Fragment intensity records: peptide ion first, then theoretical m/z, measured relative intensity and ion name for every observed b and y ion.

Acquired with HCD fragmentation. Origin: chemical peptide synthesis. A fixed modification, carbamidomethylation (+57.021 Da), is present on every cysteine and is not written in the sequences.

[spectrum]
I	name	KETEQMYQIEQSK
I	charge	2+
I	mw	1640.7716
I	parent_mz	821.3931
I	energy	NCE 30
#MZ	relative abundance	assignment
147.113	40	y1
234.145	100	y2
258.145	35	b2
359.193	11	b3
362.203	58	y3
488.235	26	b4
491.246	95	y4
604.330	75	y5
616.294	14	b5
732.389	57	y6
747.334	38	b6
895.452	97	y7
910.398	43	b7
1026.492	91	y8
1038.456	65	b8
1151.540	45	b9
1154.551	45	y9
1280.583	45	b10
1283.594	26	y10
1384.641	71	y11
1408.641	12	b11
1495.673	14	b12
1513.684	37	y12

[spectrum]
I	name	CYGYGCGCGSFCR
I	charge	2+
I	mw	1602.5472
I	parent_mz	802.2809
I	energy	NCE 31
#MZ	relative abundance	assignment
175.119	8	y1
324.101	25	b2
335.150	11	y2
381.123	78	b3
482.218	10	y3
502.181	3	y8++
569.250	7	y4
601.208	2	b5
626.271	20	y5
786.302	14	y6
843.324	43	y7
1003.354	29	y8
1060.376	100	y9
1223.439	26	y10
1280.461	87	y11
1443.524	2	y12

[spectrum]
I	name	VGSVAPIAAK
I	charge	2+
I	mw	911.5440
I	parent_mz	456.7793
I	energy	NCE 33
#MZ	relative abundance	assignment
147.113	71	y1
157.097	35	b2
218.150	15	y2
244.129	23	b3
250.166	6	y5++
289.187	27	y3
499.324	100	y5
570.361	79	y6
669.429	17	y7
695.409	6	b8
756.461	31	y8
813.483	69	y9

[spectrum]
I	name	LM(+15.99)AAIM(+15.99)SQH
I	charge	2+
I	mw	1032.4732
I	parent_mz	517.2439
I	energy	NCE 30
#MZ	relative abundance	assignment
156.077	22	y1
261.127	59	b2
284.135	3	y2
332.164	28	b3
371.167	19	y3
403.201	17	b4
460.702	25	y8++
518.203	24	y4
631.287	32	y5
702.324	33	y6
773.361	100	y7
920.396	10	y8

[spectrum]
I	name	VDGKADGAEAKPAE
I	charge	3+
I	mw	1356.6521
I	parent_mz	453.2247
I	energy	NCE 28
#MZ	relative abundance	assignment
148.060	4	y1
215.103	10	b2
219.098	2	y2
293.645	4	b6++
316.150	29	y3
357.674	1	b8++
358.185	1	y7++
422.196	1	b9++
444.245	5	y4
471.256	1	b5
515.282	14	y5
543.775	3	y11++
572.286	37	y12++
586.283	2	b6
605.807	1	b13++
629.799	100	y13++
643.305	6	b7
644.325	10	y6
714.342	4	b8
715.362	3	y7
772.384	9	y8
887.411	10	y9
958.448	9	y10